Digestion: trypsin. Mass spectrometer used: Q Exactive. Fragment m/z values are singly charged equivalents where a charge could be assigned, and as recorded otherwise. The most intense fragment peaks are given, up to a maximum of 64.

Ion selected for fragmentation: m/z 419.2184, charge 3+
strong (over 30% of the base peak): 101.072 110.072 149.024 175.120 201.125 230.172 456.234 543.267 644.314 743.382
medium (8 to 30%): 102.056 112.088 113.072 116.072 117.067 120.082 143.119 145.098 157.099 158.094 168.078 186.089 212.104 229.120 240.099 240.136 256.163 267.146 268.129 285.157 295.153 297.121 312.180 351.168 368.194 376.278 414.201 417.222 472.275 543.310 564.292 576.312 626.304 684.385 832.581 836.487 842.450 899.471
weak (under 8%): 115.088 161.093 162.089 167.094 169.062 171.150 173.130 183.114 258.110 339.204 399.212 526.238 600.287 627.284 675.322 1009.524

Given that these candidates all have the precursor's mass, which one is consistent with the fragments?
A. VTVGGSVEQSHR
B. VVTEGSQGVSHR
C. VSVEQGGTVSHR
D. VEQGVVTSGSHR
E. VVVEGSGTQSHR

D - VEQGVVTSGSHR. How many b and y ions match? 4 for A, 3 for B, 5 for C, 11 for D and 3 for E.

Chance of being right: 99%
Peak labels: 175.120: y1 +R, 312.180: y2 +H, 399.212: y3 +S, 456.234: y4 +G, 543.267: y5 +S, 644.314: y6 +T, 743.382: y7 +V, 842.450: y8 +V, 899.471: y9 +G, 229.120: b2 +VE, 414.201: b4 +QG, 158.094: y1-NH3, 295.153: y2-NH3, 526.238: y5-NH3, 626.304: y6-H2O, 627.284: y6-NH3, 1009.524: y10-H2O, 201.125: a2, 157.099: internal-GV, 186.089: internal-QG, 240.099: internal-EQ-H2O, 258.110: internal-EQ, 285.157: internal-QGV, 101.072: immonium Q, 102.056: immonium E, 110.072: immonium H, 112.088: immonium R-NH3